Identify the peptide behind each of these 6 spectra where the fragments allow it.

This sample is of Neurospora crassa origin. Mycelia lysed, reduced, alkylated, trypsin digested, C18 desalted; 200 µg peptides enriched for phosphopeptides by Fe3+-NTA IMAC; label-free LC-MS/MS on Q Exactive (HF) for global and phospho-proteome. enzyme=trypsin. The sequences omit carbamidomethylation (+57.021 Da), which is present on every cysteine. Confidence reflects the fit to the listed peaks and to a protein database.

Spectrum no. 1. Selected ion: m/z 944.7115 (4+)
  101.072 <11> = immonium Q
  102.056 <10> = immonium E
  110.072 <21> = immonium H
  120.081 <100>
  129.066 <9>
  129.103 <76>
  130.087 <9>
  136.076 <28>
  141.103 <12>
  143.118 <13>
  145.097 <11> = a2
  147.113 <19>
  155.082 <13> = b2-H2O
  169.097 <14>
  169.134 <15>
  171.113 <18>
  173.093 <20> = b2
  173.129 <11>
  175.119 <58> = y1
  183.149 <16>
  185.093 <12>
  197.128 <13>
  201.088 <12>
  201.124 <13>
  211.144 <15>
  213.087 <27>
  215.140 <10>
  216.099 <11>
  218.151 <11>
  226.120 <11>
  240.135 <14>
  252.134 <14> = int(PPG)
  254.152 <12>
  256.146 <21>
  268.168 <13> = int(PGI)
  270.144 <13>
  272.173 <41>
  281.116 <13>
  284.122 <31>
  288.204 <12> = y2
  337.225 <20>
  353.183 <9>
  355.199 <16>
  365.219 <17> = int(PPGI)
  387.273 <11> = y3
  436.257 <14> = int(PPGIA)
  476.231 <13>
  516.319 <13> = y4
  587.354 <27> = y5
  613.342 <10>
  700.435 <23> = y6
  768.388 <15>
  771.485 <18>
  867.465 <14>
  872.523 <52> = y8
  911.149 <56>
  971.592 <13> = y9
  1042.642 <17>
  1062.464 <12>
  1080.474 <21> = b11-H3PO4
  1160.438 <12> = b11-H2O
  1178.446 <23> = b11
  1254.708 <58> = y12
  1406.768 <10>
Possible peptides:
1. TASNS[+79.9663]VDHASQPPGIASSSAVSSLSTPDAVTALAEVLR isolated at M+2 (prob. 55%)
2. TAS[+79.9663]NSVDHASQPPGIASSSAVSSLSTPDAVTALAEVLR isolated at M+2 (prob. 20%)
3. TASNSVDHAS[+79.9663]QPPGIASSSAVSSLSTPDAVTALAEVLR isolated at M+2 (prob. 10%)
The doubt is over which residue is modified.
Source protein: Myb/SANT-like domain-containing protein (NCU04954, Q7S3R3); Observed mass: 3774.817 Da (M+2 peak)

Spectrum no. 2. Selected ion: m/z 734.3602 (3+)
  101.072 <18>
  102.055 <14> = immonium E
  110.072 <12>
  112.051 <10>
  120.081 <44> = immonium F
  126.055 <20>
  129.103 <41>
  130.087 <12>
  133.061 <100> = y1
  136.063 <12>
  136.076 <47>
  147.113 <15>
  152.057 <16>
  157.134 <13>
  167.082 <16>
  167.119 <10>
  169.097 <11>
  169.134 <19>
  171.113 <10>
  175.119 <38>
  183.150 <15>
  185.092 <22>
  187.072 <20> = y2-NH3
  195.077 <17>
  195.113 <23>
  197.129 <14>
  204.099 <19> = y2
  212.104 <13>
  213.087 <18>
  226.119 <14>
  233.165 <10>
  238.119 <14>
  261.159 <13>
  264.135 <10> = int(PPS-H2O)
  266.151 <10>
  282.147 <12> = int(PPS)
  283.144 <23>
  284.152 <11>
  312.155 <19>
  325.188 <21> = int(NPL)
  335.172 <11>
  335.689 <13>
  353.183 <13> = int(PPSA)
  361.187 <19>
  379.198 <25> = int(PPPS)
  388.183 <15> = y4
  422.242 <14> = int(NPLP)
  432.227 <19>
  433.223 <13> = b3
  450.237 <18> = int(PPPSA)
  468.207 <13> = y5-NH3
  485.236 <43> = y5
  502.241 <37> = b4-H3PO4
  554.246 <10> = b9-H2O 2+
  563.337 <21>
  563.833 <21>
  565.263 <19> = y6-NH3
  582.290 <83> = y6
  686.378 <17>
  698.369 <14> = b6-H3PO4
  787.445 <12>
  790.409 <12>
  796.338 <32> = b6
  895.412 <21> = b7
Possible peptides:
1. RFES[+79.9663]PVVETAVNPLPPPSAN (prob. 90%)
Modifications: phosphorylation on S4; Calculated monoisotopic mass: 2200.0565 Da; Intensity explained: 47%; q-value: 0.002; Source protein: Uncharacterized protein (NCU07238, Q7RWA8); Observed mass: 2200.059 Da

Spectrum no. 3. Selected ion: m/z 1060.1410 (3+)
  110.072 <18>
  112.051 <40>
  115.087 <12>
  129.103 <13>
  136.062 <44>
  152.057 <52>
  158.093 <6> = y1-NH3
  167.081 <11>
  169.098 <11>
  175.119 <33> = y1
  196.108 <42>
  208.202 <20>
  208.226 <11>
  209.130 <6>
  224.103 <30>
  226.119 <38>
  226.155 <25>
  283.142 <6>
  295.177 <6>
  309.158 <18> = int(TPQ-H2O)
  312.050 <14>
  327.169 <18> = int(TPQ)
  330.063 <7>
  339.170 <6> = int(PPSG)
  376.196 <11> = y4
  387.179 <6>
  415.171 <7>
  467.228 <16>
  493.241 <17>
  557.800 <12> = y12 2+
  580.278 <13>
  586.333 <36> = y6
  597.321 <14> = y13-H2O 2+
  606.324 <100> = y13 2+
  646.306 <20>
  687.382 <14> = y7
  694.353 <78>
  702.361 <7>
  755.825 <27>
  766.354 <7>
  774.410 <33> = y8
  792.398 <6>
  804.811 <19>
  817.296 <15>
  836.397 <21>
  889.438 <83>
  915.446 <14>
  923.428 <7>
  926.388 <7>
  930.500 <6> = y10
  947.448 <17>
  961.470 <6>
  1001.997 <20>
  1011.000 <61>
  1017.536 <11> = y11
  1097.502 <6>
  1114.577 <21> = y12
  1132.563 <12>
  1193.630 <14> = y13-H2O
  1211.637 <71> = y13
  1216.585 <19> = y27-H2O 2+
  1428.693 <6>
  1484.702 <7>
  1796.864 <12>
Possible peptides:
1. S[+79.9663]NTNGSSNGAAPAN[+0.9840]GTPQTSAPPSGVSTPIGSGR isolated at M+1 (prob. 30%)
2. S[+79.9663]NTNGSSN[+0.9840]GAAPANGTPQTSAPPSGVSTPIGSGR isolated at M+1 (prob. 25%)
3. S[+79.9663]NTN[+0.9840]GSSNGAAPANGTPQTSAPPSGVSTPIGSGR isolated at M+1 (prob. 25%)
4. S[+79.9663]N[+0.9840]TNGSSNGAAPANGTPQTSAPPSGVSTPIGSGR isolated at M+1 (prob. 5%)
Source protein: RNA binding effector protein Scp160 (NCU03897, V5IM50); Observed mass: 3177.401 Da (M+1 peak)

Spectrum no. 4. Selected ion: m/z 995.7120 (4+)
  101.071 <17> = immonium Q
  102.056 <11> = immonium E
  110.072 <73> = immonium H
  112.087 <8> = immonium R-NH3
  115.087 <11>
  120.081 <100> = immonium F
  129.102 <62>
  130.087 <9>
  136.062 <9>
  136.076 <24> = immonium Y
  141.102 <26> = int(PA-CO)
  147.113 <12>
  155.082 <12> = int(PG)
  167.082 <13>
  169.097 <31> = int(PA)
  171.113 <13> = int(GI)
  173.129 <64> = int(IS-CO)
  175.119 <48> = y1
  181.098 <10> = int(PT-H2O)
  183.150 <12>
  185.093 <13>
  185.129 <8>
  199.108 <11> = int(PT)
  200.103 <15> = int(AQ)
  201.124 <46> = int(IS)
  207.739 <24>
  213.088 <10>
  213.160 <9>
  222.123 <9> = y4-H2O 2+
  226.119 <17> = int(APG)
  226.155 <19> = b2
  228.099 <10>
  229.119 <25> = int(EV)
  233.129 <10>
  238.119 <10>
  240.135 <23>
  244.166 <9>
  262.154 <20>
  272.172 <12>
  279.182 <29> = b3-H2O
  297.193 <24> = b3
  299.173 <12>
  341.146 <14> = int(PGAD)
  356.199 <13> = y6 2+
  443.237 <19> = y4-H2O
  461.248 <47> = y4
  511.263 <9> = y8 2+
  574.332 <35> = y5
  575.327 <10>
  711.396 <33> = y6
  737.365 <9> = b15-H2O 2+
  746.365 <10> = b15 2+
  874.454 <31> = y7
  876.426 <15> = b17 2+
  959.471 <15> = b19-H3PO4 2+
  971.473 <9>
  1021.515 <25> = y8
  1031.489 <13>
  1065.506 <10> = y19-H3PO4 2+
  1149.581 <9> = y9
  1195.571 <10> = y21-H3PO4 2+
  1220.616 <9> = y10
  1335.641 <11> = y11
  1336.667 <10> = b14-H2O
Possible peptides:
1. KPAPGADEVMTGISHPYPS[+79.9663]PTVETTDAQFYHISAQR isolated at M+1 (prob. 60%)
2. KPAPGADEVMTGISHPYPSPT[+79.9663]VETTDAQFYHISAQR isolated at M+1 (prob. 10%)
3. KPAPGADEVMTGISHPYPSPTVETT[+79.9663]DAQFYHISAQR isolated at M+1 (prob. 10%)
4. KPAPGADEVMTGISHPYPSPTVET[+79.9663]TDAQFYHISAQR isolated at M+1 (prob. 5%)
The doubt is over which residue is modified.
Source protein: Zn(2)-C6 fungal-type domain-containing protein (NCU04827, Q7S6K8); Observed mass: 3978.819 Da (M+1 peak)

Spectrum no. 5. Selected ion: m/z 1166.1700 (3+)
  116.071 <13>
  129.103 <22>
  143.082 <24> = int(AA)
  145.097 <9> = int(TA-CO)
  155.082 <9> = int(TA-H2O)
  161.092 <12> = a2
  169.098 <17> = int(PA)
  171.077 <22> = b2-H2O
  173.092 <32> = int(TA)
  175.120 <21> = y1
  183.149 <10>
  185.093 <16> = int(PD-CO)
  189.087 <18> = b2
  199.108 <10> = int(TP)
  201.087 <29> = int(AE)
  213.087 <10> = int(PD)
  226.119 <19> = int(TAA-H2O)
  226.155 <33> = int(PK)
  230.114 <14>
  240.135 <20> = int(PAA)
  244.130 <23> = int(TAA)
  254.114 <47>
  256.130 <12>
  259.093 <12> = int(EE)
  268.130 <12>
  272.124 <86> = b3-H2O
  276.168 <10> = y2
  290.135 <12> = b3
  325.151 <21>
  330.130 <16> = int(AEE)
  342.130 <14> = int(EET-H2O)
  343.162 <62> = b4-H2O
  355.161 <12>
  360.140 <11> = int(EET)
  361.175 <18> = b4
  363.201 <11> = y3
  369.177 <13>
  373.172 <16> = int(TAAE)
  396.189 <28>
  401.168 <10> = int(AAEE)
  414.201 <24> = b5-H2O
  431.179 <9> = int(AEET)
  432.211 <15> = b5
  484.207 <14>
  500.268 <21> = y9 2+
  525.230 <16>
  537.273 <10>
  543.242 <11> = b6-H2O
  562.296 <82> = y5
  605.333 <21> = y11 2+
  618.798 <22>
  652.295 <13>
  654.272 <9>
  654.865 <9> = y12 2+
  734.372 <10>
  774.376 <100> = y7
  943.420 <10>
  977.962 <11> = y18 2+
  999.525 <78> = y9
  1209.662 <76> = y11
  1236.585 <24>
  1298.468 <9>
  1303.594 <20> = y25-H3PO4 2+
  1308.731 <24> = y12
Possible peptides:
1. STTAAEETPAALS[+79.9663]DDGEDDDDVPLPKPDAQSTR isolated at M+2 (prob. 50%)
2. STTAAEET[+79.9663]PAALSDDGEDDDDVPLPKPDAQSTR isolated at M+2 (prob. 40%)
The doubt is over which residue is modified.
Source protein: DNA polymerase delta subunit 3 (NCU07998, Q7SAP2); Observed mass: 3495.488 Da (M+2 peak)

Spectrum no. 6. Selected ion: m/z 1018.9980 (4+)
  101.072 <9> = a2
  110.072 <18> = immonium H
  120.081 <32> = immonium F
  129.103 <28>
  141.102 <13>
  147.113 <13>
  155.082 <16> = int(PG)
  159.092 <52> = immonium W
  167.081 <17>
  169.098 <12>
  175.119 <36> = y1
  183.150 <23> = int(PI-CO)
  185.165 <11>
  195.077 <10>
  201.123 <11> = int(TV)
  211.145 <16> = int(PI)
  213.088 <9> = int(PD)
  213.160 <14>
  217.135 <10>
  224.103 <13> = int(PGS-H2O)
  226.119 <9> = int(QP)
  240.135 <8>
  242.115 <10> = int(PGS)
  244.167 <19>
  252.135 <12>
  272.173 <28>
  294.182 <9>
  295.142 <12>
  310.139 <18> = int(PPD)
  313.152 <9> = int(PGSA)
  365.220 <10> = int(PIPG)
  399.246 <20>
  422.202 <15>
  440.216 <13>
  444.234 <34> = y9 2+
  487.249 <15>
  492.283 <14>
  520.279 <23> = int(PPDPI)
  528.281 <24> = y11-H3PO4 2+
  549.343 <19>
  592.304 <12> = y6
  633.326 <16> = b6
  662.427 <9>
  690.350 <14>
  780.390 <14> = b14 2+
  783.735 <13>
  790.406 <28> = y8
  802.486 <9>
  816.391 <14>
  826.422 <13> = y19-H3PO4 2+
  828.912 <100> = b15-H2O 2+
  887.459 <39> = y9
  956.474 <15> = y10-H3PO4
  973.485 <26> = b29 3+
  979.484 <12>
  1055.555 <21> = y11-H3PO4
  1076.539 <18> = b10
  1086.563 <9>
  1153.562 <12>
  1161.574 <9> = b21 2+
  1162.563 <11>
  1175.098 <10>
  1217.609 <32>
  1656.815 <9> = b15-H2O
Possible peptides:
1. AGRPHNPFAQPTVWDQPPDPIPGSAAGGVVS[+79.9663]PPTGTASTR isolated at M+2 (prob. 90%)
Modifications: phosphorylation on S31; Calculated monoisotopic mass: 4069.9436 Da; Intensity explained: 60%; Source protein: UBX domain-containing protein 7 (NCU00771, Q7SFV8); Observed mass: 4071.963 Da (M+2 peak)